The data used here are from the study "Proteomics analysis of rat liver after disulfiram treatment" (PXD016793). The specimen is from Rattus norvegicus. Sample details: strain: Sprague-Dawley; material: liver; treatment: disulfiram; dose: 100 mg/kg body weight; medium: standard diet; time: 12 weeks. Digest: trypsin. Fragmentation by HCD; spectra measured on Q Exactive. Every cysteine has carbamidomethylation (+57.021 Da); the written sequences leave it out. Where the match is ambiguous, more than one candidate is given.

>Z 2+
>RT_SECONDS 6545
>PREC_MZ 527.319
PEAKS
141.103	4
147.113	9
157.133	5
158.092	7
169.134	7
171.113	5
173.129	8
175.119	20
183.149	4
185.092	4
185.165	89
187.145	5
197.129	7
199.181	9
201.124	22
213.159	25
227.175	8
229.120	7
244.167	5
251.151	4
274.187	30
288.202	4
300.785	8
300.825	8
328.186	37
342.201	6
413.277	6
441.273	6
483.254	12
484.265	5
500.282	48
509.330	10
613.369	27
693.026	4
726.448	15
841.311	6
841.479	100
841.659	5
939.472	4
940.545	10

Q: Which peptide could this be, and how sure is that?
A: {"LVDILPEVR": "confident"}

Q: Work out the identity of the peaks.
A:
m/z 175.12: y1
m/z 274.19: y2
m/z 500.28: y4
m/z 613.37: y5
m/z 726.45: y6
m/z 841.48: y7
m/z 940.55: y8
m/z 213.16: b2
m/z 328.19: b3
m/z 441.27: b4
m/z 158.09: y1-NH3
m/z 483.25: y4-NH3
m/z 185.17: a2
m/z 413.28: a4
m/z 199.18: int. IL-CO
m/z 201.12: int. DI-CO
m/z 227.18: int. IL
m/z 229.12: int. DI
m/z 342.20: int. DIL

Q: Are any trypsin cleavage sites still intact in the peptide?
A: No, none.

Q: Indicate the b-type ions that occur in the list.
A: b2, b3 and b4.